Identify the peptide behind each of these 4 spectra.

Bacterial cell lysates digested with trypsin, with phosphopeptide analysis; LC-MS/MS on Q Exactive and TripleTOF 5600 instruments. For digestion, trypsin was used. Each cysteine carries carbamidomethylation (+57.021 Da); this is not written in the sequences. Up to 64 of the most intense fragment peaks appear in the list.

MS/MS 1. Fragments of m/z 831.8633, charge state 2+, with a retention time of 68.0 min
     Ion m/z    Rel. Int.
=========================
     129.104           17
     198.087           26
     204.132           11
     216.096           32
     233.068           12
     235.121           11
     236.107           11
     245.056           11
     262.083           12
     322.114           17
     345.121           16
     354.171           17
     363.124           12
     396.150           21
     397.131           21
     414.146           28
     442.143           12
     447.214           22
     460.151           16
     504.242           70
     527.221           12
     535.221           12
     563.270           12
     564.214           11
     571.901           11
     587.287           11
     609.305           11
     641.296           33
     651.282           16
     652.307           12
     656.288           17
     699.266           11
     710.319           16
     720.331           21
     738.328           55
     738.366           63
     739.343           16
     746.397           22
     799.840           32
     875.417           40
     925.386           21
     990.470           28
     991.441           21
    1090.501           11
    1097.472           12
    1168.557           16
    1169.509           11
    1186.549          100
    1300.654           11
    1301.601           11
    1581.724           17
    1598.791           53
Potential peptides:
#1 GSAM(ox)NPVDHPHGGGEGK (confidence 99%)
Mass error: -5.8 ppm
Matched intensity: 47%
Source protein: Large ribosomal subunit protein uL2 (rplB, P56030)
Order not shown by the fragments: G1-A3, P6-D8, G13-E15, G16-K17
Labelled peaks: b3-18 at 198.087, y2 at 204.132, b3 at 216.096, int M(ox)N at 262.083, b4-18 at 345.121, b4 at 363.124, y5 at 447.214, b5-17 at 460.151, y6 at 504.242, int PHGGGE at 535.221, y7 at 641.296, y8-18 at 720.331, y8 at 738.366, y9 at 875.417, b9 at 925.386, y12-18 at 1168.557, y12-17 at 1169.509, y12 at 1186.549

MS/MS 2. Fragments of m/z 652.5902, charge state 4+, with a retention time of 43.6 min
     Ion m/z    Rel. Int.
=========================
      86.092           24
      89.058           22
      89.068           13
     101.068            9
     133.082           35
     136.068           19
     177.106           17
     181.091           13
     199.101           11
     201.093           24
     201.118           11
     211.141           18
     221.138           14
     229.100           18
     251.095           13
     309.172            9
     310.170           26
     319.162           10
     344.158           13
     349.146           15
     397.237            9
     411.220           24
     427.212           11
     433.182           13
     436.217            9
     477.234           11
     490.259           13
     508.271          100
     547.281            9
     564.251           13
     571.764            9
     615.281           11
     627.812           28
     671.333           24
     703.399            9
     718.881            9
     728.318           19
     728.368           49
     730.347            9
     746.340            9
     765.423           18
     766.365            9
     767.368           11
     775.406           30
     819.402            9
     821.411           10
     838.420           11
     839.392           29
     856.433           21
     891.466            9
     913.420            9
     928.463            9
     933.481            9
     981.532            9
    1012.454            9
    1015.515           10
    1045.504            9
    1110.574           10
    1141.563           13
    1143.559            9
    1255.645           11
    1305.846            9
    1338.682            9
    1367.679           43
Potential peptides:
#1 IPMFGICLGHQLLSIAQGYPTYK (confidence 90%)
Mass error: -2.8 ppm
Matched intensity: 45%
Source protein: Carbamoyl phosphate synthase small chain (carA, Q9ZJY9)
Order not shown by the fragments: I1-P2, M3-C7, L8-Q11, L13-A16, Y22-K23
Labelled peaks: immonium Q at 101.068, b2 at 211.141, int PM at 229.100, y2 at 310.170, int QGY at 349.146, y3 at 411.220, y4-18 at 490.259, y4 at 508.271, b11^2+ at 627.812, y5 at 671.333, y6 at 728.368, b14-18^2+ at 775.406, b7 at 819.402, y7-18 at 838.420, y7-17 at 839.392, y7 at 856.433, b12 at 1367.679

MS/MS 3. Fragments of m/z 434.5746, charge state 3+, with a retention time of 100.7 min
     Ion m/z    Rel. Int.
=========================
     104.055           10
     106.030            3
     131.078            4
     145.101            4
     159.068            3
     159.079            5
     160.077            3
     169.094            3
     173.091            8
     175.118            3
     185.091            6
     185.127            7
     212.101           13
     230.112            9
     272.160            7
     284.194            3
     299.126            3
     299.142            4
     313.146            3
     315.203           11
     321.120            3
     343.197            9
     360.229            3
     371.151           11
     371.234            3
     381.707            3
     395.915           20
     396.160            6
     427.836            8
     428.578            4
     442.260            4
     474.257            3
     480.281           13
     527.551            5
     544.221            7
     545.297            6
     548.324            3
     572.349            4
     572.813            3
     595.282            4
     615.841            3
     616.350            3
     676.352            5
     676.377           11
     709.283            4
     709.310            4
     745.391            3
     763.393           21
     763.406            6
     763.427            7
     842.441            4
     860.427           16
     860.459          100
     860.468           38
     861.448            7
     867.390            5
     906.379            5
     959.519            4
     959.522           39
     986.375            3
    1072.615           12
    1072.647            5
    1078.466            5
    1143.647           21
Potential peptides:
#1 ASAIVPSGASTGKR (confidence 99%)
Mass error: -6.1 ppm
Matched intensity: 51%
Source protein: Enolase (eno, P48285)
Order not shown by the fragments: G8-A9, S10-T11, G12-K13
Labelled peaks: b2 at 159.079, y1 at 175.118, int PS at 185.091, int AI at 185.127, b3-18 at 212.101, b3 at 230.112, int SAI at 272.160, int AIV at 284.194, a4 at 315.203, b4 at 343.197, y3 at 360.229, precursor-18^3+ at 428.578, b5 at 442.260, y5 at 548.324, y13^2+ at 615.841, y7 at 676.377, y8-18 at 745.391, y8 at 763.406, y9-18 at 842.441, y9 at 860.459, y10 at 959.522, y11 at 1072.615, y12 at 1143.647

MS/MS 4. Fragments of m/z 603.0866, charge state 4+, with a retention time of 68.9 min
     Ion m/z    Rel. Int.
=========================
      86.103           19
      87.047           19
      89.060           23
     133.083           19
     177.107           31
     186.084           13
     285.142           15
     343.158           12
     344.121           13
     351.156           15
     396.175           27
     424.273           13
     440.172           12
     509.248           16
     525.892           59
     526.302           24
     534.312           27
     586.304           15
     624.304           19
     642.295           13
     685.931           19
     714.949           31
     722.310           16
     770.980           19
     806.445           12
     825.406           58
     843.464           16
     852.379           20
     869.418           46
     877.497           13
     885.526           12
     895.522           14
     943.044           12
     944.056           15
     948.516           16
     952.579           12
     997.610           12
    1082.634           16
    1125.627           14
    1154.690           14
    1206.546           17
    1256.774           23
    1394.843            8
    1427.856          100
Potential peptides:
#1 INANLNNDLGNLLNRLLGMAKK (confidence 90%)
Mass error: -6.2 ppm
Matched intensity: 30%
Source protein: Methionine--tRNA ligase (metG, P56127)
Order not shown by the fragments: I1-L5, N7-D8, N11-L17, G18-K22
Labelled peaks: int NND at 344.121, b5 at 526.302, y5 at 534.312, y12^2+ at 685.931, y14^2+ at 770.980, b8-17 at 852.379, b8 at 869.418, y16^2+ at 885.526, y13 at 1427.856